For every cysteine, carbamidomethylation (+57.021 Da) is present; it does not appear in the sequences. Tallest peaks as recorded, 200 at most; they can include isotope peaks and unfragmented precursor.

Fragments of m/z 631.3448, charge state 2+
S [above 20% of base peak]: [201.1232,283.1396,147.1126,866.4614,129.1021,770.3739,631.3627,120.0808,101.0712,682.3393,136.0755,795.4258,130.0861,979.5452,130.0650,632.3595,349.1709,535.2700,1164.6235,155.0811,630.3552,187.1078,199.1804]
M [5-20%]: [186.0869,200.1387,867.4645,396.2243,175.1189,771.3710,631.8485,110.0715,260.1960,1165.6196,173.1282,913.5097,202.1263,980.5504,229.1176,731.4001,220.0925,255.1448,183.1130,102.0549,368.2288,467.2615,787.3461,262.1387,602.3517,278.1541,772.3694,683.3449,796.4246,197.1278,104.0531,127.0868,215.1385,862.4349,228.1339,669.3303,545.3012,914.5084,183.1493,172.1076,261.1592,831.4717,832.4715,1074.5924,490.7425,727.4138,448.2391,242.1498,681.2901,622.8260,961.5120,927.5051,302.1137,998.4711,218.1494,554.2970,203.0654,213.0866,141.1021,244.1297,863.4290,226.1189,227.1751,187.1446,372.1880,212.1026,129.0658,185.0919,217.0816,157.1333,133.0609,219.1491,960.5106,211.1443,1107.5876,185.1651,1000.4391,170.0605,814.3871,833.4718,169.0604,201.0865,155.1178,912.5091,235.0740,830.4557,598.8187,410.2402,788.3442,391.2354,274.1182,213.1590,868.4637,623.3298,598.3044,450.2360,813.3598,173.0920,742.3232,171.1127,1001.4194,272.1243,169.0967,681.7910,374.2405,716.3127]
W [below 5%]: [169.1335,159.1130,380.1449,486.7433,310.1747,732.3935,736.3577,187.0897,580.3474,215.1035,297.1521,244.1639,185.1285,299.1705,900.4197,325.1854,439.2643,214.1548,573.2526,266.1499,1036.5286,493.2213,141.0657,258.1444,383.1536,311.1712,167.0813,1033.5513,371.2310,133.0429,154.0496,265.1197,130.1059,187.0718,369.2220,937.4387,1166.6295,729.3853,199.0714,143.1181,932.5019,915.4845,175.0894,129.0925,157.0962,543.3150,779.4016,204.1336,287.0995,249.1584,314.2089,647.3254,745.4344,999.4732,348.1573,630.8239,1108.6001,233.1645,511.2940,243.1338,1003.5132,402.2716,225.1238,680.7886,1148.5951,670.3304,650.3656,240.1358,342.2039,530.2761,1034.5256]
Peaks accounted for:
- 101.0712: imm. Q
- 120.0808: imm. F
- 127.0868: a2
- 129.1021: y1-H2O
- 130.0861: y1-NH3
- 130.1059: y1-H2O 13C
- 147.1126: y1
- 155.0811: b2
- 244.1297: y2-H2O
- 255.1448: a3
- 262.1387: y2
- 283.1396: b3
- 299.1705: int GQL
- 349.1709: y3
- 368.2288: a4
- 396.2243: b4
- 439.2643: a5
- 448.2391: y4
- 450.2360: b5-NH3
- 467.2615: b5
- 535.2700: y5
- 545.3012: y10-H2O²⁺
- 580.3474: b6
- 622.8260: prec-NH3²⁺
- 623.3298: prec-NH3²⁺ 13C
- 682.3393: y6
- 683.3449: y6 13C
- 727.4138: b7
- 795.4258: y7
- 796.4246: y7 13C
- 866.4614: y8
- 867.4645: y8 13C
- 868.4637: y8 13C2
- 913.5097: b9
- 914.5084: b9 13C
- 979.5452: y9
- 980.5504: y9 13C
- 1164.6235: y11
- 1165.6196: y11 13C
- 1166.6295: y11 13C2
Call: PGQLALFSVSDK
Conf.: almost certain, 99%
Elemental formula: C57H92N14O18 | Monoisotopic mass: 1260.6714 Da | Explained intensity: 37% | Taxon: Homo sapiens | Precursor neutral mass: 1260.675 Da

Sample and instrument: Species sampled: Homo sapiens. The sample: material: cell line; strain: DOV13. Acquired with HCD fragmentation.